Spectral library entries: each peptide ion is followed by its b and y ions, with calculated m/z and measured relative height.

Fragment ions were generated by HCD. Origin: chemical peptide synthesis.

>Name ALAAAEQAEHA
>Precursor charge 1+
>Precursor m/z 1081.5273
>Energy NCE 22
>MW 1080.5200
	227.114 / 100 = y2
	427.194 / 120 = y4
	527.282 / 140 = b6
	555.252 / 200 = y5
	655.341 / 180 = b7
	684.295 / 130 = y6
	726.378 / 240 = b8
	755.332 / 90 = y7
	826.369 / 70 = y8
	855.421 / 470 = b9
	897.406 / 120 = y9
	992.480 / 999 = b10
	1010.490 / 70 = y10

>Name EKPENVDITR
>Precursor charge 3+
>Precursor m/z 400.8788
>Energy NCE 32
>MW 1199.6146
	175.119 / 280 = y1
	195.129 / 20 = y3 2+
	258.145 / 30 = b2
	276.167 / 460 = y2
	389.251 / 659 = y3
	484.240 / 20 = b4
	504.278 / 999 = y4
	598.283 / 70 = b5
	603.346 / 60 = y5
	717.389 / 30 = y6
	846.432 / 20 = y7

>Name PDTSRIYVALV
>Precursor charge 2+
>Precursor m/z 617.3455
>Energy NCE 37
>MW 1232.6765
	118.086 / 400 = y1
	213.087 / 220 = b2
	231.170 / 290 = y2
	279.138 / 150 = b5 2+
	314.135 / 60 = b3
	335.680 / 220 = b6 2+
	417.211 / 539 = b7 2+
	466.745 / 220 = b8 2+
	557.268 / 270 = b5
	670.352 / 270 = b6
	833.415 / 799 = b7
	932.484 / 619 = b8
	1003.521 / 999 = b9
	1021.604 / 110 = y9
	1116.605 / 130 = b10
	1136.631 / 110 = y10

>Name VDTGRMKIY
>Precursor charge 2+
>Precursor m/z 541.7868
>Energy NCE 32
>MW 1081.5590
	182.081 / 315 = y1
	215.103 / 276 = b2
	295.165 / 197 = y2
	394.708 / 66 = b7 2+
	434.739 / 447 = y7 2+
	451.250 / 644 = b8 2+
	492.253 / 171 = y8 2+
	529.273 / 66 = b5
	660.313 / 53 = b6
	710.402 / 39 = y5
	767.423 / 118 = y6
	788.408 / 999 = b7
	868.471 / 579 = y7
	901.492 / 197 = b8
	983.498 / 631 = y8

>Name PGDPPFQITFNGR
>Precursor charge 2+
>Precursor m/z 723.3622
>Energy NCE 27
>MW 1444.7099
	155.081 / 10 = b2
	175.119 / 10 = y1
	232.140 / 30 = y2
	270.108 / 180 = b3
	346.183 / 10 = y3
	367.161 / 60 = b4
	493.252 / 20 = y4
	540.285 / 30 = y9 2+
	588.812 / 999 = y10 2+
	594.299 / 70 = y5
	611.282 / 30 = b6
	646.325 / 40 = y11 2+
	707.383 / 50 = y6
	739.341 / 40 = b7
	835.442 / 50 = y7
	852.425 / 50 = b8
	982.510 / 30 = y8
	1079.563 / 130 = y9
	1176.616 / 120 = y10
	1348.664 / 10 = y12

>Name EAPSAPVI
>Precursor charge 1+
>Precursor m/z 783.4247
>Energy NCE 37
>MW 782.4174
	132.102 / 27 = y1
	201.087 / 230 = b2
	231.170 / 310 = y2
	298.140 / 108 = b3
	328.223 / 999 = y3
	385.172 / 149 = b4
	399.260 / 135 = y4
	456.209 / 54 = b5
	583.345 / 81 = y6

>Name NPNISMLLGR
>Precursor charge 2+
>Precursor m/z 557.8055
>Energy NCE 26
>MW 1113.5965
	175.119 / 30 = y1
	212.103 / 290 = b2
	232.140 / 150 = y2
	326.146 / 110 = b3
	345.224 / 160 = y3
	439.230 / 140 = b4
	452.258 / 20 = y8 2+
	458.309 / 170 = y4
	500.784 / 759 = y9 2+
	526.262 / 20 = b5
	589.349 / 170 = y5
	657.302 / 40 = b6
	676.381 / 999 = y6
	770.387 / 10 = b7
	789.465 / 380 = y7
	903.508 / 200 = y8
	1000.561 / 20 = y9